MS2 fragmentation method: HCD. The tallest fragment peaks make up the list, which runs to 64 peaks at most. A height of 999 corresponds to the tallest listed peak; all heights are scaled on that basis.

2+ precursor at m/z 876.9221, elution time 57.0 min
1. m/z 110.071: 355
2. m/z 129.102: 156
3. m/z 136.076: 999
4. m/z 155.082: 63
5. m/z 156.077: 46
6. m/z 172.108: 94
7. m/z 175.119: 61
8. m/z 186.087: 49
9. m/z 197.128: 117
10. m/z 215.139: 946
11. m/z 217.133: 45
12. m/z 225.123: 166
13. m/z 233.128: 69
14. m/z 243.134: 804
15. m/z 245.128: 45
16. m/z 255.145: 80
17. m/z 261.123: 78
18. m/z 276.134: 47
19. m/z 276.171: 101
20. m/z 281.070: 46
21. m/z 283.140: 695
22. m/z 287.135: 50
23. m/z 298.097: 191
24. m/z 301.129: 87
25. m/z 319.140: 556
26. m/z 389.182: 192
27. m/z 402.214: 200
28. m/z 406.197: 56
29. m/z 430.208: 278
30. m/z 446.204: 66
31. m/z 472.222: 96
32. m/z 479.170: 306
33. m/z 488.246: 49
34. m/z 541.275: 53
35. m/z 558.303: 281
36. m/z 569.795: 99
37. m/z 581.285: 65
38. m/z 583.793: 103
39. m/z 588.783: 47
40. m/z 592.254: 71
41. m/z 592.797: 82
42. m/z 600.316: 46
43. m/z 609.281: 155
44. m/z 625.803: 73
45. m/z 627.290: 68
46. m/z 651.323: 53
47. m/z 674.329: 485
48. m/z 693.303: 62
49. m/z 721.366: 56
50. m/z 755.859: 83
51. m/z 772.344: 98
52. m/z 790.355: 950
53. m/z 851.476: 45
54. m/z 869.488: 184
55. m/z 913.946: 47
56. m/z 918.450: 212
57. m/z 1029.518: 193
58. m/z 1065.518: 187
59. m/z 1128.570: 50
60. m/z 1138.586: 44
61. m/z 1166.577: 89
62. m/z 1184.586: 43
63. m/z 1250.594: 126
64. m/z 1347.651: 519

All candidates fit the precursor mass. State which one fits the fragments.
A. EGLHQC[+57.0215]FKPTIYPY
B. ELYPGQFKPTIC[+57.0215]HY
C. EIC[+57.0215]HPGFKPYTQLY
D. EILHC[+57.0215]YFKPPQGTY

Selected: B, ELYPGQFKPTIC[+57.0215]HY. A count of matched b and y ions gives 0 for A, 14 for B, 2 for C and 2 for D.

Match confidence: 0.99
Assignments:
110.071,Imm-H
136.076,Imm-Y
155.082,internal PG
186.087,internal GQ
215.139,a2
225.123,b2-H2O
233.128,internal YP-CO
243.134,b2
261.123,internal YP
276.134,internal QF
276.171,internal FK
283.140,internal PGQ
298.097,internal C[+57.0215]H
301.129,y2-H2O
319.140,y2
406.197,b3
430.208,internal PGQF
446.204,internal YPGQ
472.222,internal PTIC[+57.0215]
479.170,y3
558.303,internal PGQFK
588.783,y9-NH3++
592.254,y4
609.281,internal PTIC[+57.0215]H
625.803,y10++
674.329,y11++
693.303,y5
755.859,y12++
772.344,y6-H2O
790.355,y6
918.450,y7
1065.518,y8
1250.594,y10
1347.651,y11